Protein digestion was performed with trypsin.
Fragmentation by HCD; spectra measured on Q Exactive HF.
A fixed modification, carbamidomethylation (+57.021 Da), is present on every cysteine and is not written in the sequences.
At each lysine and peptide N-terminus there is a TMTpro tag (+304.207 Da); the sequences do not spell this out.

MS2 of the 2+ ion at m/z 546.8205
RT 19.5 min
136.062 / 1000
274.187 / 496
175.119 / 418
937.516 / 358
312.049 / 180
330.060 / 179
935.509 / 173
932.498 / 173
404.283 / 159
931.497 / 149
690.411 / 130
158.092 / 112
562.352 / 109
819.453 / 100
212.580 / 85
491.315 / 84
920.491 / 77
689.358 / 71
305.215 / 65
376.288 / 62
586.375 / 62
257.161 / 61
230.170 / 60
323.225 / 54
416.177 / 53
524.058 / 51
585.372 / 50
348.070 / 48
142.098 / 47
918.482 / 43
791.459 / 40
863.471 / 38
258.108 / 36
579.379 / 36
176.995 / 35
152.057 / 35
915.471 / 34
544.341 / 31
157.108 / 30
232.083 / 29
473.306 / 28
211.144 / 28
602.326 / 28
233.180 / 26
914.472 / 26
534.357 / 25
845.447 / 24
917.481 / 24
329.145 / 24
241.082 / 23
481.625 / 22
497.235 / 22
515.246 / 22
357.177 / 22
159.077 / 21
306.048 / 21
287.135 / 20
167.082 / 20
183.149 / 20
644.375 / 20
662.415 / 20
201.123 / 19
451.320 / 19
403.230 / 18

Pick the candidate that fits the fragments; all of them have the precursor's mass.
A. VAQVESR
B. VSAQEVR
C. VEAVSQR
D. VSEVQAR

B, VSAQEVR. Ion matches (b and y): 3 for A, 10 for B, 3 for C and 5 for D.

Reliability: 0.99
Peak annotations:
y1-H2O: 157.108
y1-NH3: 158.092
y1: 175.119
y2-NH3: 257.161
y2: 274.187
int SAQ: 287.135
cleaved tag: 305.215
int AQE: 329.145
int QEV: 357.177
a1: 376.288
y3: 403.230
b1: 404.283
int SAQE: 416.177
b2-H2O: 473.306
b2: 491.315
a3: 534.357
b3-H2O: 544.341
b3: 562.352
y5: 602.326
a4: 662.415
y6: 689.358
b4: 690.411
a5: 791.459
b5: 819.453